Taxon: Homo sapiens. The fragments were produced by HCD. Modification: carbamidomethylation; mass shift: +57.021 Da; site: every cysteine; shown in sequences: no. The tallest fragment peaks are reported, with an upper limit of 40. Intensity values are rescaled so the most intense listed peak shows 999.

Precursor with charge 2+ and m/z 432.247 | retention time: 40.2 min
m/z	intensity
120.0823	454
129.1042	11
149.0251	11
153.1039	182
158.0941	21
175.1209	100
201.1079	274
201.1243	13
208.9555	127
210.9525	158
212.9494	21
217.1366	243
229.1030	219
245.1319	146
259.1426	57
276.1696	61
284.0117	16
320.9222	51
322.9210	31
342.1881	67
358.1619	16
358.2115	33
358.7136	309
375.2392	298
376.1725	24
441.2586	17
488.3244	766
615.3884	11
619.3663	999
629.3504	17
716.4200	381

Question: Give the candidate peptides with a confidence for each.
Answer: FPMIVTR
Match confidence: 99%

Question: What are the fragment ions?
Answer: 619.37 y5, 488.32 y4, 120.08 F immonium, 716.42 y6, 358.71 y6(2+), 375.24 y3, 201.11 internal PM-CO, 217.14 a2, 229.10 internal PM, 245.13 b2, 175.12 y1, 342.19 internal PMI, 276.17 y2, 259.14 y2-NH3, 358.21 y3-NH3, 376.17 b3, 158.09 y1-NH3, 441.26 internal PMIV, 358.16 b3-H2O, 201.12 internal VT

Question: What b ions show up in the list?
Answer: b2 and b3.

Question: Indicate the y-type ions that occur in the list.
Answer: y1, y2, y3, y4, y5 and y6.

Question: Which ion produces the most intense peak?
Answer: mz=619.3663; ion=y5; description=the last 5 residues (MIVTR), charge 1+